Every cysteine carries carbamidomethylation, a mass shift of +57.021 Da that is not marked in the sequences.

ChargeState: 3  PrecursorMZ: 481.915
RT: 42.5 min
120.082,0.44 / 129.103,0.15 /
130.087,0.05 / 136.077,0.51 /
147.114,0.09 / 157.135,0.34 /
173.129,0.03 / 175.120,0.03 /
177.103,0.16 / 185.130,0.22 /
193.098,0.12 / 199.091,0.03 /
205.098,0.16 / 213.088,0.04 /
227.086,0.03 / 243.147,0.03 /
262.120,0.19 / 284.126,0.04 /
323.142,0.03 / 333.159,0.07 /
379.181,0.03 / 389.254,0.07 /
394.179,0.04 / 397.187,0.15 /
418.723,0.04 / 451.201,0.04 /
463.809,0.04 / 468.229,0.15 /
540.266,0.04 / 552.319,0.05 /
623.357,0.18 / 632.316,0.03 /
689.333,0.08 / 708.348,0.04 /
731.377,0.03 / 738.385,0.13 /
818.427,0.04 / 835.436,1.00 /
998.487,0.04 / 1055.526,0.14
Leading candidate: IAGFGYPDAYNKK [99%]
Modifications: none
Theoretical neutral mass: 1442.7194 Da
Intensity explained: 81%
From protein: CMP-N-acetylneuraminate-beta-galactosamide-alpha-2,3-sialyltransferase 4 (ST3GAL4, Q11206)
Position in protein: 278-290
Measured neutral mass: 1442.723 Da
Explained peaks: 120.082 is immonium F; 129.103 is y1-H2O; 130.087 is y1-NH3; 136.077 is immonium Y; 147.114 is y1; 157.135 is a2; 177.103 is GF-CO internal; 185.130 is b2; 205.098 is GF internal; 213.088 is PD internal; 243.147 is NK internal; 262.120 is GFG internal; 284.126 is PDA internal; 333.159 is AGFG internal; 389.254 is y3; 552.319 is y4; 623.357 is y5; 689.333 is PDAYNK internal; 738.385 is y6; 835.436 is y7; 1055.526 is y9

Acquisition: The biological material was derived from Homo sapiens. Which fragmentation method? HCD.